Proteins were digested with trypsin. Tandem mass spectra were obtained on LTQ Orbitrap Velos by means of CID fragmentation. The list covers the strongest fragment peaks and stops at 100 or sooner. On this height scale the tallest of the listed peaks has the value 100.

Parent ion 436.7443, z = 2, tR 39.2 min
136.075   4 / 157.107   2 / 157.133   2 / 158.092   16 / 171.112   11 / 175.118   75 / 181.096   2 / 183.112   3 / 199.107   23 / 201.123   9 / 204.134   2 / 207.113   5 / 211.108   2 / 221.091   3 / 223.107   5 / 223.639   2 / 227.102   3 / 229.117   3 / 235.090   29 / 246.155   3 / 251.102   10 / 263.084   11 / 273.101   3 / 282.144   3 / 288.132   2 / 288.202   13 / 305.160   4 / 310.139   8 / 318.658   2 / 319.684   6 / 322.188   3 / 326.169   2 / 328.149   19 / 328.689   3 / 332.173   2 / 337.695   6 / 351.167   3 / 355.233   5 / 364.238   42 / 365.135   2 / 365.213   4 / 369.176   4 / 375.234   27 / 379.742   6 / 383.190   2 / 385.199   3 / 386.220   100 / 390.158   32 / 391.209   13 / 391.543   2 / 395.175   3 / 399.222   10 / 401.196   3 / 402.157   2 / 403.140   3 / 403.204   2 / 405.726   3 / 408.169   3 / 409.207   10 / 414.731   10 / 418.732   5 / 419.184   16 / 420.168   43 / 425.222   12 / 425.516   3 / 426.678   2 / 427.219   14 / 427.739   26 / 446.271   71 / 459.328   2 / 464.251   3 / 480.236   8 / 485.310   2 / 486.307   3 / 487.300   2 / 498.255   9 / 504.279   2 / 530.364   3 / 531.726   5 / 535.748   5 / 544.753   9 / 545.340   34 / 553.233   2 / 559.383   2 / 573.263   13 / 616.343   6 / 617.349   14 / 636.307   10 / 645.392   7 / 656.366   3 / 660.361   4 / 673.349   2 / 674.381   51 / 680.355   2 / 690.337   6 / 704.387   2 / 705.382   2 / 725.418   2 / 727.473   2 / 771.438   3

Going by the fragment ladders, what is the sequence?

The 2+ precursor ion, m/z 436.7443, has neutral mass 871.474 Da.

y ions: C-terminus first, starting mass water plus a proton (19.018):
y1 175.118: +156.100 = R
y2 288.202: +113.084 = L/I
y3 375.234: +87.032 = S
y4 446.271: +71.037 = A
y5 545.340: +99.069 = V
y6 674.381: +129.041 = E
y7 771.438: +97.057 = P
From the final y ion to the whole peptide (MH+): 101.04 = T

Stepping through the b ions from the N-terminus, beginning from a proton (1.007):
b2 199.107: +198.100 = possibly P + T (order not shown)
b3 328.149: +129.042 = E
b4 427.219: +99.070 = V
b5 498.255: +71.036 = A
Remaining mass between the last b ion and MH+ - H2O: 356.22 = unidentified residues

The assignment is TPEVASIR, and calculation gives its mass as 871.476 Da. Note that the steps do not separate L from I.

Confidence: 0.99
Matched peaks:
y1-H2O: 157.11
y1-NH3: 158.09
a2: 171.11
y1: 175.12
b2-H2O: 181.10
int(SI-H2O): 183.11
b2: 199.11
int(SI): 201.12
int(EV-H2O): 211.11
y4²⁺: 223.64
int(PE): 227.10
int(EV): 229.12
y2: 288.20
b3-H2O: 310.14
int(PEV): 326.17
b3: 328.15
y6-H2O²⁺: 328.69
y6²⁺: 337.70
y3: 375.23
y7²⁺: 386.22
a4: 399.22
b4-H2O: 409.21
b4: 427.22
precursor-H2O²⁺: 427.74
y4: 446.27
b5: 498.26
y5: 545.34
y6-H2O: 656.37
y6: 674.38
b7-H2O: 680.36
y7: 771.44